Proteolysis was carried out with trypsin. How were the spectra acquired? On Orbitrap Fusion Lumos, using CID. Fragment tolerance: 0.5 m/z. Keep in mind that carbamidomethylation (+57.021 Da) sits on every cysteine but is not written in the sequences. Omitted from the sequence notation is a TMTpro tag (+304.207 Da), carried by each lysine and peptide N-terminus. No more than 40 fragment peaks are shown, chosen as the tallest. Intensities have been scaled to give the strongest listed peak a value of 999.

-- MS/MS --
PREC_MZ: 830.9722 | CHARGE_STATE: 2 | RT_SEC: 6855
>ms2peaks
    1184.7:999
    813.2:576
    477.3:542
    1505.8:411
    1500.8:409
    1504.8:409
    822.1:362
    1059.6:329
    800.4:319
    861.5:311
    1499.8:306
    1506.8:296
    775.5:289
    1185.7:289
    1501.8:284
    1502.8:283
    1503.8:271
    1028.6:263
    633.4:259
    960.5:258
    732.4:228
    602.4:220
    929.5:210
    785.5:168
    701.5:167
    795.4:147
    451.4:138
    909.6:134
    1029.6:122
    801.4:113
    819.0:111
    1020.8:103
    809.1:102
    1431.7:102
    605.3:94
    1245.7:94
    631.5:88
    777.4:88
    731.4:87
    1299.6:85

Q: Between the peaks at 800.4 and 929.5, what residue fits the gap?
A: gap=129.1; residue=glutamate (E); residue mass=129.0

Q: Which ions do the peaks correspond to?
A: {"y11": 1184.7, "b2": 477.3, "parent-H2O++": 822.1, "b8": 1059.6, "y7": 800.4, "b6": 861.5, "y11 M+1": 1185.7, "y9": 1028.6, "b4": 633.4, "b7": 960.5, "b5": 732.4, "y5": 602.4, "y8": 929.5, "y6": 701.5, "y9 M+1": 1029.6, "y7 M+1": 801.4, "a4": 605.3, "b9": 1245.7, "y12": 1299.6}

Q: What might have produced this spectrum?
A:
1. GDGVVEVVWAGLR (0.99)

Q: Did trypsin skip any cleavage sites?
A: Zero.

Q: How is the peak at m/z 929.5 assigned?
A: The peak at m/z 929.5 is the ion y8, which here means the last 8 residues (EVVWAGLR), charge 1+.

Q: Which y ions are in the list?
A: y5, y6, y7, y8, y9, y11 and y12.